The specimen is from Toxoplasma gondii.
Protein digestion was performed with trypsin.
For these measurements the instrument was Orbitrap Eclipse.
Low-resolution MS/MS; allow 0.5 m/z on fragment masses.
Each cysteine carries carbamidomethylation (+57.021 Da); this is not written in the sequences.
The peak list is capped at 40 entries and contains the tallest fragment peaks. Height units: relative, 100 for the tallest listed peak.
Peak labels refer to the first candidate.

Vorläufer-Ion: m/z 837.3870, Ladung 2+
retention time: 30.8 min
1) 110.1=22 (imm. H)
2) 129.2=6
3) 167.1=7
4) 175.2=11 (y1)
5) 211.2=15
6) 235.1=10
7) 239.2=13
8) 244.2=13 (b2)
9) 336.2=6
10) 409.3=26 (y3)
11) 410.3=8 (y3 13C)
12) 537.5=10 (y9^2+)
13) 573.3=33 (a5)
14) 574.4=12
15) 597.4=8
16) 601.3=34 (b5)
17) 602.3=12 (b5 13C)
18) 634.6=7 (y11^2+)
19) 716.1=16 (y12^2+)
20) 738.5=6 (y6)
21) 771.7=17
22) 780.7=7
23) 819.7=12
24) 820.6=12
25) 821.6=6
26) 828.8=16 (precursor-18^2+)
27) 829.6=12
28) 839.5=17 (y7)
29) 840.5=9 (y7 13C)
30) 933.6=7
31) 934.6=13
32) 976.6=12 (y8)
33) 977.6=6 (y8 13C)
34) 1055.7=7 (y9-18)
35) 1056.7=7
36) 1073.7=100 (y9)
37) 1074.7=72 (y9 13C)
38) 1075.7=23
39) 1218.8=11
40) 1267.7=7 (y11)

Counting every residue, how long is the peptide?
It has 14 residues.

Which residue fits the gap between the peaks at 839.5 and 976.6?
The match is histidine (H): gap 137.1, residue mass 137.1.

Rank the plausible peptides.
  DQYGHPHTTLDFSR - 99%